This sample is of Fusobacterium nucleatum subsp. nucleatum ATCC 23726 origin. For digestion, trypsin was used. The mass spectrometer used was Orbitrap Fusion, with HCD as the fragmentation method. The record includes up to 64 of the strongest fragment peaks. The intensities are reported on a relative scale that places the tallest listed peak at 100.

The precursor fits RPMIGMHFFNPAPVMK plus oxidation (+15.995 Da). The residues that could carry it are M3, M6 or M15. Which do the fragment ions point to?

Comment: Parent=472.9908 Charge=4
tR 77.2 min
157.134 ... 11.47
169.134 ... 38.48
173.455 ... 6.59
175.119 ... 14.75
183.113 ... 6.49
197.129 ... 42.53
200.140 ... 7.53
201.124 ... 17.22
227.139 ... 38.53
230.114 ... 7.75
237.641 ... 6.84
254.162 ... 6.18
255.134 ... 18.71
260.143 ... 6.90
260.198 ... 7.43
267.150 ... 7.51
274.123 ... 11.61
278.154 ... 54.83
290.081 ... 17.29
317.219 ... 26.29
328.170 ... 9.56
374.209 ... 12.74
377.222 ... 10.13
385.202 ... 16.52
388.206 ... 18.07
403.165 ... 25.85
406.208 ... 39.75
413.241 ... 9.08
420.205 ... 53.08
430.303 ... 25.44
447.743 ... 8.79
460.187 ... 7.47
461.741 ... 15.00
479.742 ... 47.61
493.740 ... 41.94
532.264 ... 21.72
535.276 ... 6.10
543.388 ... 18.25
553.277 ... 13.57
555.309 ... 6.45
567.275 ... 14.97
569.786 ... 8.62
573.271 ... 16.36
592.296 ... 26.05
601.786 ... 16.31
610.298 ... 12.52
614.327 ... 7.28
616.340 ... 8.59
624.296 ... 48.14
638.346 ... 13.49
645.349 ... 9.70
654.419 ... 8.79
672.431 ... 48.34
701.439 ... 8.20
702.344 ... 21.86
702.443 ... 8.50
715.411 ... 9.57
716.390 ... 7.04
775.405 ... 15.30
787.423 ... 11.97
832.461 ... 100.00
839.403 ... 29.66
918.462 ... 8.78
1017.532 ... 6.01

The modification is located at M6, i.e. RPMIGM(+15.99)HFFNPAPVMK. Take b3 at 385.202 and b5 at 555.309: this evidence fits M6 and not M3. When tested against b7++ at 420.205, b8++ at 493.740 and b10++ at 624.296, the placement at M6 holds and the placement at M15 does not.

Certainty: 98%
Labelled peaks:
- 278.154: y2 +MK
- 377.222: y3 +V
- 237.641: y4++ +P
- 254.162: b2 +RP
- 385.202: b3 +M
- 555.309: b5 +IG
- 702.344: b6 +M(+15.99)
- 839.403: b7 +H
- 420.205: b7++
- 493.740: b8++ +F
- 567.275: b9++ +F
- 624.296: b10++ +N
- 260.143: y2-H2O
- 638.346: b6-CH4SO
- 775.405: b7-CH4SO
- 328.170: int(PVM)
Probably co-isolated: APTQVMAALGHYR, 3+, precursor 472.25. Ions: y1 175.119, y4 532.264, y5 645.349, y6 716.390, y7 787.423, y8 918.462, y9 1017.532